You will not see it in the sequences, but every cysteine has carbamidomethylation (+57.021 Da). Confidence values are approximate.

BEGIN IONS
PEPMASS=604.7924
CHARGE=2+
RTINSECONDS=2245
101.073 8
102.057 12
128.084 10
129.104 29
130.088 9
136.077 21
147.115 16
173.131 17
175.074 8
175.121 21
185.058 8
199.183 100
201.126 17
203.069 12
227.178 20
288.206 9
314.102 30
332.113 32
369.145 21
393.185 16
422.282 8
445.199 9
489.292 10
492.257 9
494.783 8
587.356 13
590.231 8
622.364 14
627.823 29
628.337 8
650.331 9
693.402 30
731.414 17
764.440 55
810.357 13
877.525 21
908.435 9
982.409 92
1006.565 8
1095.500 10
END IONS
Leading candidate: IIGDCSAVMDK
ID confidence: near certain
Mods: only the fixed ones
Molecular formula: C49H85N13O18S2
Calculated monoisotopic mass: 1207.5577 Da
Mass error: +10.4 ppm
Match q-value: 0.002
Observed mass: 1207.570 Da
Order not shown by the fragments: G3-D4, S6-A7, M9-D10
Fragment ions:
129.10  y1-H2O
130.09  y1-NH3
147.12  y1
199.18  a2
227.18  b2
393.19  y3
492.26  y4
650.33  y6
810.36  y7
982.41  y9
1095.50  y10

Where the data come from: Experimental condition: material: bacterial cells; medium: meat simulation medium; time: exponential growth phase. Digestion enzyme: trypsin. Precursors were fragmented using HCD; instrument: Q Exactive HF-X.